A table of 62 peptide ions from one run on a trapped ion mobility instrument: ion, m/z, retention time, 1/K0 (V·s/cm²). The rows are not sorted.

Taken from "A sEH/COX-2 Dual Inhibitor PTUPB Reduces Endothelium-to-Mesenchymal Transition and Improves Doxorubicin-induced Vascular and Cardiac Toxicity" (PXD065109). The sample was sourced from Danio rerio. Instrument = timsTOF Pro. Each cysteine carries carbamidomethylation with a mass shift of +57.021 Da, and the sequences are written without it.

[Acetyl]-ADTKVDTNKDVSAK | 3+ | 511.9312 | 20.7 min | 0.760
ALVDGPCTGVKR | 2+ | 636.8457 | 24.9 min | 0.924
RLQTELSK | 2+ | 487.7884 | 20.8 min | 0.822
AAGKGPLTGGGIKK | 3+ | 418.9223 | 20.4 min | 0.739
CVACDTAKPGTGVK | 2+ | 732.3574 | 20.2 min | 1.011
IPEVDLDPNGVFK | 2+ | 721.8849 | 64.2 min | 0.974
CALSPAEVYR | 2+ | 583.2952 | 52.5 min | 0.847
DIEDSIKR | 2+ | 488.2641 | 23.9 min | 0.797
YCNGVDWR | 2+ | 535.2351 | 28.0 min | 0.817
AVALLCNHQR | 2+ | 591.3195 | 25.1 min | 0.904
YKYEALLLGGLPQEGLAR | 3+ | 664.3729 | 68.1 min | 0.855
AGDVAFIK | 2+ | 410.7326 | 30.7 min | 0.732
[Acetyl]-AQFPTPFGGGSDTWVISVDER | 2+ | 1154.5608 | 65.4 min | 1.206
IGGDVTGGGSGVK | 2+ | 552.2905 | 22.0 min | 0.818
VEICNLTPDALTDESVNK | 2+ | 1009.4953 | 57.2 min | 1.131
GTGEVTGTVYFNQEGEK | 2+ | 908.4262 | 47.8 min | 1.050
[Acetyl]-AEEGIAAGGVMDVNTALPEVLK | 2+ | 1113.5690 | 62.1 min | 1.341
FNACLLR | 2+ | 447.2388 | 35.1 min | 0.760
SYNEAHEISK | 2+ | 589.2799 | 19.2 min | 0.870
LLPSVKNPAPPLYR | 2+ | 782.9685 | 67.9 min | 1.046
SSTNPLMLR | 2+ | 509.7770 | 34.1 min | 0.813
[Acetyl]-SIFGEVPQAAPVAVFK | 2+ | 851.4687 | 66.2 min | 1.113
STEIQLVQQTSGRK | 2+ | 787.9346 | 28.2 min | 1.020
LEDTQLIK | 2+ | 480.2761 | 29.6 min | 0.807
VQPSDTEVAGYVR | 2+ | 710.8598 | 45.6 min | 0.934
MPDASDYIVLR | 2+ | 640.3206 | 61.3 min | 0.891
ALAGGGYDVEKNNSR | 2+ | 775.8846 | 23.0 min | 1.062
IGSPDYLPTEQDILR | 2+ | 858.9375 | 62.0 min | 1.048
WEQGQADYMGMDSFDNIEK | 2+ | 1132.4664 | 59.4 min | 1.188
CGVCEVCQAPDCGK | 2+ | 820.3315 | 24.1 min | 0.991
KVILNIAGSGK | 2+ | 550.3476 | 29.5 min | 0.864
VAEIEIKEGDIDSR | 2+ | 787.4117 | 60.2 min | 1.029
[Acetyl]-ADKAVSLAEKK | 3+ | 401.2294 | 26.8 min | 0.707
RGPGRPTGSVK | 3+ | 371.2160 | 16.0 min | 0.715
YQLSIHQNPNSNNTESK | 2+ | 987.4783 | 26.2 min | 1.085
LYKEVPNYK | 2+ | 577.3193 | 24.8 min | 0.903
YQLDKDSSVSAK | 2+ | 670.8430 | 22.4 min | 0.960
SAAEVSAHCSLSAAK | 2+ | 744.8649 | 23.0 min | 1.034
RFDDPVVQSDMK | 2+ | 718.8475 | 62.8 min | 0.957
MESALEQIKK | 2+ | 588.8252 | 26.9 min | 0.866
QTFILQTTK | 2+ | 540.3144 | 33.9 min | 0.838
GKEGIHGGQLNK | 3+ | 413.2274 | 17.4 min | 0.688
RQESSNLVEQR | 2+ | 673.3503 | 19.9 min | 0.918
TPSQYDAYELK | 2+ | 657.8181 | 47.3 min | 0.909
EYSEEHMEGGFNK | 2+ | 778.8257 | 25.0 min | 0.974
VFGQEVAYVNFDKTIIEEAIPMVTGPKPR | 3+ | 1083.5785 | 68.5 min | 1.269
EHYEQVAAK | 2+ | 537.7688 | 18.3 min | 0.845
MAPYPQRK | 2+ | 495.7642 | 19.4 min | 0.811
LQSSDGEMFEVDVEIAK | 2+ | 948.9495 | 61.4 min | 1.101
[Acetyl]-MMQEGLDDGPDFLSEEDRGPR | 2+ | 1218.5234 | 63.1 min | 1.262
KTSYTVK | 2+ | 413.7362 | 14.9 min | 0.748
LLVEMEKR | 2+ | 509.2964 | 28.1 min | 0.846
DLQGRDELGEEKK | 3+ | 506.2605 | 21.2 min | 0.765
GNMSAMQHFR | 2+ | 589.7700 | 25.7 min | 0.903
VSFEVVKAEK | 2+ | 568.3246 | 29.7 min | 0.880
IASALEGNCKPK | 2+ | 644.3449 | 21.7 min | 0.957
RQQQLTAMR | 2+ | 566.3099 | 21.1 min | 0.887
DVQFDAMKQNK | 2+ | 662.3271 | 26.9 min | 0.947
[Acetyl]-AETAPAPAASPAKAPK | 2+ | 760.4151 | 37.6 min | 0.996
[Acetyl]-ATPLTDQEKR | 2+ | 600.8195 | 25.2 min | 0.903
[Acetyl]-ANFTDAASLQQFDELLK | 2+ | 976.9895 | 66.2 min | 1.190
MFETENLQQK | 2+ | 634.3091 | 29.1 min | 0.898